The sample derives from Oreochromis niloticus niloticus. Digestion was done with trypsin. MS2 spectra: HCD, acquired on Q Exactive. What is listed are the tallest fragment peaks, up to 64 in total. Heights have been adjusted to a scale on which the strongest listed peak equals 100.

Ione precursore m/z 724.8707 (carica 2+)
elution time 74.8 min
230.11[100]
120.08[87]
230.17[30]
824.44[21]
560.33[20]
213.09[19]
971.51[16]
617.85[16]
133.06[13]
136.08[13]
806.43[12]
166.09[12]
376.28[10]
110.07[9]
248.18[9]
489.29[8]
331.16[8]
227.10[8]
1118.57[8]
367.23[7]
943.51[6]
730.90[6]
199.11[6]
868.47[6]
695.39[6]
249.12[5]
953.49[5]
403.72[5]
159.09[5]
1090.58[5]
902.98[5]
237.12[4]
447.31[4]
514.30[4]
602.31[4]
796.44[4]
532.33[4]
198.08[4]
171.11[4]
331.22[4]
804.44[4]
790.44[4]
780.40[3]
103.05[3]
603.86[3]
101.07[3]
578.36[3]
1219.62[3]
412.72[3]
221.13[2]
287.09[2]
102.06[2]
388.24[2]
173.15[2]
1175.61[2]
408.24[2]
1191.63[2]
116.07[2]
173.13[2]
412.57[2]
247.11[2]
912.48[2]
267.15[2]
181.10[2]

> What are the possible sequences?
[TMT6plex]-TGTAYTFFTPN
Probability correct: 0.99

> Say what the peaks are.
230.11 (y(2)), 120.08 (imm(F)), 230.17 (cleaved tag), 824.44 (b(6)), 560.33 (b(4)), 213.09 (y(2)-NH3), 971.51 (b(7)), 133.06 (y(1)), 136.08 (imm(Y)), 806.43 (b(6)-H2O), 489.29 (b(3)), 331.16 (y(3)), 1118.57 (b(8)), 943.51 (a(7)), 199.11 (int TP), 249.12 (int TF), 953.49 (b(7)-H2O), 1090.58 (a(8)), 796.44 (a(6)), 532.33 (a(4)), 171.11 (int TP-CO), 331.22 (b(1)), 1219.62 (b(9)), 221.13 (int TF-CO), 388.24 (b(2)), 1191.63 (a(9)), 181.10 (int TP-H2O)